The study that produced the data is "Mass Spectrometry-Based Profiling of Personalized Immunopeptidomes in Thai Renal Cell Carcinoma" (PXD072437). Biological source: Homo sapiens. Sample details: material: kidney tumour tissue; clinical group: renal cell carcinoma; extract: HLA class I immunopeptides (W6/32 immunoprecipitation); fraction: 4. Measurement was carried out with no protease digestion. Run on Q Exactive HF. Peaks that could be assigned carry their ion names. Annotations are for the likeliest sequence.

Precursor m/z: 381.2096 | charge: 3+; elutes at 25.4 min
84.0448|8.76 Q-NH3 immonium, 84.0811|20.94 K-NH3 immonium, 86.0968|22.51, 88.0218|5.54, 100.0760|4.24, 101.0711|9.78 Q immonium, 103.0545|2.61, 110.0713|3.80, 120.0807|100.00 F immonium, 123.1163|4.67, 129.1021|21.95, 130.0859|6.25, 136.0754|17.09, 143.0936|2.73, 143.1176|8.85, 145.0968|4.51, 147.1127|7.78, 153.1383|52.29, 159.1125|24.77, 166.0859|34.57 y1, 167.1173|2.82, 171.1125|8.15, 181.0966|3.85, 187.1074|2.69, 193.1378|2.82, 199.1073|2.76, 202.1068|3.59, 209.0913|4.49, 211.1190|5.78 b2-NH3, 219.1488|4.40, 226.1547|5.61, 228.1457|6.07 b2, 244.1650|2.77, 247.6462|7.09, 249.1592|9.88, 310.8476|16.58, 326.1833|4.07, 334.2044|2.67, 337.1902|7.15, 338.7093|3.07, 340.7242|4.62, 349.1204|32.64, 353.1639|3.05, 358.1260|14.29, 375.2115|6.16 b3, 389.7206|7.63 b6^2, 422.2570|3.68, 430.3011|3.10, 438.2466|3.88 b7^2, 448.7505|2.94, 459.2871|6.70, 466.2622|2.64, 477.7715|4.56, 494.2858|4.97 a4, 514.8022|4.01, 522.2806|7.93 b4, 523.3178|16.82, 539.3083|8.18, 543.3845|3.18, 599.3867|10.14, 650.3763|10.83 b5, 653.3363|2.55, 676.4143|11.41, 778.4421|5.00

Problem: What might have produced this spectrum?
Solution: ARFFKQPTF
Conf.: very strong, 99%

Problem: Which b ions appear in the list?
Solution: b2, b3, b4, b5, b6 and b7.

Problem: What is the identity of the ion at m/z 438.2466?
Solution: That's b7^2 at m/z 438.2466, in other words the first 7 residues (ARFFKQP), charge 2+.